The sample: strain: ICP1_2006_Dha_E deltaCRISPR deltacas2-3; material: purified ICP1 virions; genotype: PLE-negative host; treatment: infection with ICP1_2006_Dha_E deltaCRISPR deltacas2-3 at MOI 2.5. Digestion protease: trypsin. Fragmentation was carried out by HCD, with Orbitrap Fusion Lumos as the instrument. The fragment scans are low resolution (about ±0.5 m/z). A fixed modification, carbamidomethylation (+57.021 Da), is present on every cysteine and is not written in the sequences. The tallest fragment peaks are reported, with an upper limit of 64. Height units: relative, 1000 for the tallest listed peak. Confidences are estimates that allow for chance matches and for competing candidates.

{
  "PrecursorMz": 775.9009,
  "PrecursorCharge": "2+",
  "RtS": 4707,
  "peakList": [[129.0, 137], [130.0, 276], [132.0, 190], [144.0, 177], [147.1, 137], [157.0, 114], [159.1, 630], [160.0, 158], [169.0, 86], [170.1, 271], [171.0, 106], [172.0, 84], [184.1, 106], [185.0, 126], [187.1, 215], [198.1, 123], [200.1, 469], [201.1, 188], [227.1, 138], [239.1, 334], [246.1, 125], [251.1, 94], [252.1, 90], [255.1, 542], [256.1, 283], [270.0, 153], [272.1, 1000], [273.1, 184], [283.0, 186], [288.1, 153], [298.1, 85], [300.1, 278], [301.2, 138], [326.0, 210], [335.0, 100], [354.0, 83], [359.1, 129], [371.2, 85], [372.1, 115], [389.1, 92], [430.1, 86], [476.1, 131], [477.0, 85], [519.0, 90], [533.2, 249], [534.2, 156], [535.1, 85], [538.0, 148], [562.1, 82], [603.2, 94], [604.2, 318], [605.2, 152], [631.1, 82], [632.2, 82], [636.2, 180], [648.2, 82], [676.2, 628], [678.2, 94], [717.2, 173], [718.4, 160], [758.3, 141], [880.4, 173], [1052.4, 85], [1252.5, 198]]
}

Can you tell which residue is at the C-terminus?
The residue is lysine (K).

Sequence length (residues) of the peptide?
14 residues.

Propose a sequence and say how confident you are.
* WLAEGNYLAGSE[Methyl]VK	high

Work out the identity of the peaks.
y1-H2O (129.0); y1-NH3 (130.0); y1 (147.1); y2 (246.1); a2 (272.1); b2 (300.1); y7^2 (359.1); b3 or y3-H2O (371.2); y3-NH3 (372.1); y3 (389.1); y4 (476.1); y5 (533.2); y6 (604.2); y6 M+1 (605.2); y7 (717.2); y8 (880.4)

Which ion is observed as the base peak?
m/z 272.1 is a2: the first 2 residues (WL), charge 1+, minus CO.